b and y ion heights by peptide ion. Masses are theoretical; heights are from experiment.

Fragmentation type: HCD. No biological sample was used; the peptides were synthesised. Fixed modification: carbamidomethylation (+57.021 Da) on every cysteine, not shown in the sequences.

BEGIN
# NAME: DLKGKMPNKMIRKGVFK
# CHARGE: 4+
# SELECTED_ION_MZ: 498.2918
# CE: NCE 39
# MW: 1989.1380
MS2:
    (147.113 | 100) [y1]
    (197.128 | 8) [y3^2]
    (229.118 | 11) [b2]
    (294.181 | 29) [y2]
    (414.235 | 6) [b4]
    (439.932 | 4) [y11^3]
    (450.271 | 5) [y4]
    (489.799 | 8) [y8^2]
    (542.330 | 6) [b5]
    (553.847 | 5) [y9^2]
    (588.016 | 10) [y15^3]
    (610.868 | 12) [y10^2]
    (659.395 | 42) [y11^2]
    (673.370 | 9) [b6]
    (724.915 | 14) [y12^2]
    (817.473 | 10) [y14^2]
    (847.551 | 10) [y7]
    (978.592 | 10) [y8]
    (1220.730 | 5) [y10]
END

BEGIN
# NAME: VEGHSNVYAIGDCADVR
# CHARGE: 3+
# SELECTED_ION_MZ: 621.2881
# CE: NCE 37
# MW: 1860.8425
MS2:
    (175.119 | 58) [y1]
    (212.103 | 22) [b4^2]
    (229.118 | 10) [b2]
    (274.187 | 100) [y2]
    (286.140 | 6) [b3]
    (368.158 | 8) [y6^2]
    (389.214 | 8) [y3]
    (460.251 | 19) [y4]
    (620.282 | 53) [y5]
    (624.274 | 28) [b6]
    (723.342 | 43) [b7]
    (735.309 | 18) [y6]
    (792.331 | 84) [y7]
    (886.405 | 20) [b8]
    (905.415 | 18) [y8]
    (957.442 | 12) [b9]
    (976.452 | 13) [y9]
END

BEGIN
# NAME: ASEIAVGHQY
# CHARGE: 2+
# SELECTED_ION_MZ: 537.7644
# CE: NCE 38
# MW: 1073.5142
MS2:
    (159.076 | 56) [b2]
    (182.081 | 9) [y1]
    (288.119 | 70) [b3]
    (302.148 | 4) [y5^2]
    (310.140 | 50) [y2]
    (401.203 | 18) [b4]
    (447.199 | 60) [y3]
    (472.240 | 6) [b5]
    (504.220 | 86) [y4]
    (603.289 | 61) [y5]
    (674.326 | 100) [y6]
    (787.410 | 30) [y7]
    (916.452 | 5) [y8]
    (1003.484 | 3) [y9]
END

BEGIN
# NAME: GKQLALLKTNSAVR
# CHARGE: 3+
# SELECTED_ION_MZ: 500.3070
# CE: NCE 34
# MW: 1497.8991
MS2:
    (175.119 | 36) [y1]
    (186.124 | 48) [b2]
    (274.187 | 5) [y2]
    (314.182 | 24) [b3]
    (345.224 | 7) [y3]
    (388.225 | 27) [y7^2]
    (427.266 | 9) [b4]
    (432.257 | 20) [y4]
    (444.767 | 18) [y8^2]
    (498.303 | 8) [b5]
    (501.309 | 16) [y9^2]
    (536.827 | 40) [y10^2]
    (546.299 | 36) [y5]
    (593.369 | 33) [y11^2]
    (611.388 | 12) [b6]
    (647.347 | 100) [y6]
    (657.399 | 24) [y12^2]
    (724.472 | 6) [b7]
    (775.442 | 53) [y7]
    (888.526 | 26) [y8]
    (1001.610 | 11) [y9]
    (1072.647 | 11) [y10]
    (1185.731 | 1) [y11]
END

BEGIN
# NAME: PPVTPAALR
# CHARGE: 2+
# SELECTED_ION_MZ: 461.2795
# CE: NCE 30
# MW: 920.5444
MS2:
    (175.119 | 19) [y1]
    (195.113 | 9) [b2]
    (264.169 | 7) [y5^2]
    (294.181 | 14) [b3]
    (314.692 | 5) [y6^2]
    (359.240 | 2) [y3]
    (395.229 | 11) [b4]
    (412.753 | 100) [y8^2]
    (527.330 | 54) [y5]
    (628.378 | 53) [y6]
    (634.356 | 6) [b7]
    (727.446 | 29) [y7]
    (747.440 | 3) [b8]
    (824.499 | 76) [y8]
END